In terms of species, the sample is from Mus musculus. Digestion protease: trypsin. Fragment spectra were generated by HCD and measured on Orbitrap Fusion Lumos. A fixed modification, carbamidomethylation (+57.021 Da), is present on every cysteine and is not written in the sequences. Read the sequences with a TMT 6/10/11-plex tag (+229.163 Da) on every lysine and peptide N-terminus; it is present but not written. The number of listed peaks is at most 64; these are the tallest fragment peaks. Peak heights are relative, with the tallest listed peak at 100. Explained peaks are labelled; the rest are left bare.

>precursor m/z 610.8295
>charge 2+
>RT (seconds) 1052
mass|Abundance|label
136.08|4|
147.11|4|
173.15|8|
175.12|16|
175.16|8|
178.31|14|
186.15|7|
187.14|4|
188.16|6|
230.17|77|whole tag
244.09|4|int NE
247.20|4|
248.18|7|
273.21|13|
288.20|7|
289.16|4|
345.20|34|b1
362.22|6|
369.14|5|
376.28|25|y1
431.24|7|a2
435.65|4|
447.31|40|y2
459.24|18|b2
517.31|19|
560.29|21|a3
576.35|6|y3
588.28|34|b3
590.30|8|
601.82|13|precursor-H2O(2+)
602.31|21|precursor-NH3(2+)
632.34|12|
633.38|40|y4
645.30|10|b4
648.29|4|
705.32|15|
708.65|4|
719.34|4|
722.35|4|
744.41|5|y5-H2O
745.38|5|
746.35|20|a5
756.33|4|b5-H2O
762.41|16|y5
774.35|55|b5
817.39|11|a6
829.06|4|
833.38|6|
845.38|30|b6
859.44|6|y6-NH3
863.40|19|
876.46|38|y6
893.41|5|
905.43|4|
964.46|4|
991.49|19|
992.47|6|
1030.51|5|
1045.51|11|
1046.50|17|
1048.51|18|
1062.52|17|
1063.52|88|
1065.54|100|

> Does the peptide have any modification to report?
No, nothing to report.

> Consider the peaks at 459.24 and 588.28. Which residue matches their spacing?
The residue matching the gap of 129.04 is glutamate (E), residue mass 129.04.

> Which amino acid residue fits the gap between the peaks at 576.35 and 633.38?
The two peaks differ by 57.03; this matches glycine (G), residue mass 57.02.

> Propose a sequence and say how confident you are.
DNEGEAK 0.99

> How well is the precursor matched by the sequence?
Since the calculated m/z is 610.8298, the error works out to -0.5 ppm.

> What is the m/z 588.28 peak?
Identity of m/z 588.28: b3 - the first 3 residues (DNE), charge 1+.

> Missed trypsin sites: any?
There are none.

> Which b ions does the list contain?
b1, b2, b3, b4, b5 and b6.